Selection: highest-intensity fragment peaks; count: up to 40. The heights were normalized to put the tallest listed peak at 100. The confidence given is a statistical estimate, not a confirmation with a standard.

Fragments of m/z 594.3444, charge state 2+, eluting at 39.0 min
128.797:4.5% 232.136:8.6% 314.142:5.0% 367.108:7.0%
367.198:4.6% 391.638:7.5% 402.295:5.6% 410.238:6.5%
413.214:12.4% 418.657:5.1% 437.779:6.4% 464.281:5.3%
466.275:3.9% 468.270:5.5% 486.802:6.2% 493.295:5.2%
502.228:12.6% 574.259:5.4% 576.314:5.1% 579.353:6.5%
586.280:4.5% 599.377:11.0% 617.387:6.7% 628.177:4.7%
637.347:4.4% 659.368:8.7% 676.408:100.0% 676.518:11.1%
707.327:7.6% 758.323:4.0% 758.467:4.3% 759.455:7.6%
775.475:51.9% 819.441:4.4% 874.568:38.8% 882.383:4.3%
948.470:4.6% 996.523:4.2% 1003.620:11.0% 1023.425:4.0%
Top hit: GQQVVPLKYR
How sure: 99%
Molecular formula: C54H90N16O14
Calculated monoisotopic mass: 1186.6822 Da
Explained intensity: 55%
Bonds covered: 5 of 9
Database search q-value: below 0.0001
Protein match: Periplakin (PPL, O60437)
Observed mass: 1186.674 Da
Order not fixed by the main ion series: G1-Q3, K8-R10
Labelled peaks: b3 (314.142), b4 (413.214), y7(2+) (437.779), y3 (466.275), y8-NH3(2+) (493.295), y4 (579.353), y5 (676.408), y6-NH3 (758.467), y6 (775.475), y7 (874.568)

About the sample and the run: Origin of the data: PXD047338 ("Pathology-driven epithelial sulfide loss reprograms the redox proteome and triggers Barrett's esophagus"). Organism of origin: Homo sapiens. Experimental condition: material: esophageal biopsy. Peptides were produced with trypsin as the protease. Measurements were performed with timsTOF Pro 2 as the instrument.